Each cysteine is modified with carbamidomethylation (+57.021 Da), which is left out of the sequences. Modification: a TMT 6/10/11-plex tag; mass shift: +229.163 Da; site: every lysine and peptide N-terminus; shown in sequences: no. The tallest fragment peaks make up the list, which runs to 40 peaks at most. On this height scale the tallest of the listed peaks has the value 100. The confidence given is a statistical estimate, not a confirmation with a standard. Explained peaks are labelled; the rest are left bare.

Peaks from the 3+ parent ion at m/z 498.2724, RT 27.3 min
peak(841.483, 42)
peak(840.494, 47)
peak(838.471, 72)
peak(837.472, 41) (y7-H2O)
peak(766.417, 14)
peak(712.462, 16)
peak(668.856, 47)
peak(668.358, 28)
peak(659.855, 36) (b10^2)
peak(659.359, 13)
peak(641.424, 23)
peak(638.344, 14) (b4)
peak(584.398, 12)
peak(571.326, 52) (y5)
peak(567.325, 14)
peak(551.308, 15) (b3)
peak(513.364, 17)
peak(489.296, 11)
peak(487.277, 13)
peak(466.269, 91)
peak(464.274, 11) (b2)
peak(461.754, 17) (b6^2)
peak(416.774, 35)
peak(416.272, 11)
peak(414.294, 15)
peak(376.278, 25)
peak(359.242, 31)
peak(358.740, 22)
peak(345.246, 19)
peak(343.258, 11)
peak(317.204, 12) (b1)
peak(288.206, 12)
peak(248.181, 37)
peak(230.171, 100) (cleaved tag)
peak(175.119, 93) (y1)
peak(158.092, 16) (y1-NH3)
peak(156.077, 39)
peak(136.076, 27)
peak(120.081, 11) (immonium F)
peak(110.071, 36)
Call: SFSSQRPLADR, probability 98%
Intensity explained: 35%
Backbone bonds with an ion: 6 of 10
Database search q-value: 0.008
From protein: Proline-rich coiled-coil 2B (Prrc2b, F8WHT3)
Precursor neutral mass: 1491.795 Da

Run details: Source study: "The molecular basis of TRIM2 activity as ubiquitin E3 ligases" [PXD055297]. Organisms in this study: Homo sapiens and Mus musculus. Conditions of this sample: method: TMT isobaric labelling, high pH reversed-phase fractionation, nanoLC-MS/MS DDA; fraction: fraction 10. The digestion used trypsin. Fragmentation type: HCD.